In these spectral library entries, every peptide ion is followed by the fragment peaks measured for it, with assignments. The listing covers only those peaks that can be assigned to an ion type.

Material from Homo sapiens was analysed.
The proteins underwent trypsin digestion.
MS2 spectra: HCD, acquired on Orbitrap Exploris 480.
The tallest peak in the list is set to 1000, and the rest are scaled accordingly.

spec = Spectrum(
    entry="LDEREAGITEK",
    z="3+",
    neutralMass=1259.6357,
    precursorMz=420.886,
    peak_list=[(129.1022, 128, "y1-H2O+"), (130.0862, 88, "y1-NH3+"), (143.1179, 20, "int. GI-CO"), (147.1128, 162, "y1+"), (171.1126, 16, "int. GI"), (201.1233, 69, "a2+"), (229.1184, 51, "b2+"), (231.0975, 18, "int. TE"), (258.1450, 60, "y2-H2O+"), (276.1552, 64, "y2+"), (322.1556, 20, "b5++"), (359.1927, 10, "y3-H2O+"), (377.2031, 104, "y3+"), (401.1780, 16, "int. DER"), (414.8824, 12, "parent-H2O+++"), (452.2483, 45, "y8++"), (507.7649, 78, "y9-H2O++"), (516.7695, 396, "y9++"), (530.2211, 13, "int. DERE"), (547.3082, 65, "y5+"), (565.2773, 94, "y10-H2O++"), (574.2831, 1000, "y10++"), (618.3445, 22, "y6+"), (643.3049, 11, "b5+"), (743.3679, 41, "a7+"), (771.3629, 120, "b7+")]
)
Posterior probability: 99%